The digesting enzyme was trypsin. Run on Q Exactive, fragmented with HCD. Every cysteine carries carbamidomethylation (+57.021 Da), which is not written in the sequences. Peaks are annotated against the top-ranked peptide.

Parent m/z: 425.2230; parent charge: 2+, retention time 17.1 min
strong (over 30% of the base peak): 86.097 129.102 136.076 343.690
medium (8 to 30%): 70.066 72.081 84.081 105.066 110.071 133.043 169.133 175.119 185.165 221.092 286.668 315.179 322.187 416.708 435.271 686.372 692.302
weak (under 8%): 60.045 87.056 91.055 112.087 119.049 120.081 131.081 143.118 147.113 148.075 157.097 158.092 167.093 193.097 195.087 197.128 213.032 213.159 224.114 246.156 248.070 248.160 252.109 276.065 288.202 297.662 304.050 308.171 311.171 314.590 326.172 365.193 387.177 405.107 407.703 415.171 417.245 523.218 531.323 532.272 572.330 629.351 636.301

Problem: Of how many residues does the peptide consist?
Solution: It contains 7 residues.

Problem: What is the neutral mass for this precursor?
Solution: The m/z less the proton mass (1.00728), all multiplied by 2, is 848.431 Da.

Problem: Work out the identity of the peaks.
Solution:
Y immonium 136.076
L/I immonium 86.097
y6++ 343.690
y1 175.119
y6 686.372
y4++ 286.668
y3 435.271
H immonium 110.071
y2 322.187
y5++ 315.179
p-NH3++ 416.708
b2 221.092
internal GGH 252.109
internal GH 195.087
y5 629.351
a2 193.097
y4 572.330
F immonium 120.081
internal GH-CO 167.093
internal GGHL 365.193
a4 387.177
b4 415.171
R-NH3 immonium 112.087
y1-NH3 158.092
internal GHL 308.171

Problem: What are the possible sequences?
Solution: YGGHLFR, confident, 99%